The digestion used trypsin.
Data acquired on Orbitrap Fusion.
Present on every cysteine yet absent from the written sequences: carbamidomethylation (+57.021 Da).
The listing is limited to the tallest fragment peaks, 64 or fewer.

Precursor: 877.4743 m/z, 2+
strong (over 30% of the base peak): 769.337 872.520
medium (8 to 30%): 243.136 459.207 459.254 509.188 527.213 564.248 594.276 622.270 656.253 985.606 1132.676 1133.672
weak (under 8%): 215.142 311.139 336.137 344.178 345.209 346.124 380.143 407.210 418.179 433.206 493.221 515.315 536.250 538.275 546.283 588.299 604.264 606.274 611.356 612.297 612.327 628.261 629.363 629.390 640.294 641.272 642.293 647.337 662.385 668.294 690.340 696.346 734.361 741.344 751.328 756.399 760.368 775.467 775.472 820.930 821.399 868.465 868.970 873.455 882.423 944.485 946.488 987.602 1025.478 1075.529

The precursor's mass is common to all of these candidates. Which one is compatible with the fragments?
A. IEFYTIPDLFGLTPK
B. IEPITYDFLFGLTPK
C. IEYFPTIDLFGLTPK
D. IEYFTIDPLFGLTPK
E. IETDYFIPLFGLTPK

Option E.

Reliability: 99%
Fragment annotation: y8 = 872.520; b6 = 769.337; y9 = 985.606; y10 isotope = 1133.672; b4 = 459.207; b5 = 622.270; y10 = 1132.676; internal-TDYF = 527.213; a5 = 594.276; internal-ETDY = 509.188; b2 = 243.136; b7 = 882.423; y6 = 662.385; internal-TDY = 380.143; y3 = 345.209; b6-H2O = 751.328; prec-NH3++ = 868.970; a6 = 741.344; prec-H2O++ = 868.465; internal-ETD = 346.124; internal-PLFGLT = 629.363; y13++ = 756.399; y14++ = 820.930; y5 = 515.315; b3 = 344.178; b5-H2O = 604.264; y7 = 775.472; a2 = 215.142; internal-YF = 311.139